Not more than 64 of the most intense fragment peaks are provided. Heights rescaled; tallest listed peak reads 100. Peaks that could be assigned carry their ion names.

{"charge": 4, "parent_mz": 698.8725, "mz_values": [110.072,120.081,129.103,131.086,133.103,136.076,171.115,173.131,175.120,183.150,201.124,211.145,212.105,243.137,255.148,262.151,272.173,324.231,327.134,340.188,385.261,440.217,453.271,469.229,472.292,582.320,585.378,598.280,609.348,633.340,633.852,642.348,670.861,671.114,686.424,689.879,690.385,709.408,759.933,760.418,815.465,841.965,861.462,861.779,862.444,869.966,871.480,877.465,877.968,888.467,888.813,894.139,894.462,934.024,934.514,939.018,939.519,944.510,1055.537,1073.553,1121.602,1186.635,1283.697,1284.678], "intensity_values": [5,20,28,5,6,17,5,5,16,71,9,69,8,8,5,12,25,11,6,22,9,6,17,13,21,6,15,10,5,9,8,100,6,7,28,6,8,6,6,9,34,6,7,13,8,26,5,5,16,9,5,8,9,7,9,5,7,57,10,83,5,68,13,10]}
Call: no reliable match
Observed mass: 2791.461 Da

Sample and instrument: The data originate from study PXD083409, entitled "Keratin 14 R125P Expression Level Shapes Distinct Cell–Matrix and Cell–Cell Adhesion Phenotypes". This one is from Homo sapiens. Recorded for this sample: material: integrin adhesion complexes from keratinocytes; time: 72 h culture; extract: DTBP-crosslinked integrin adhesion complex isolation, in-gel trypsin digestion. The proteins had been digested by trypsin. Acquisition instrument: Q Exactive HF.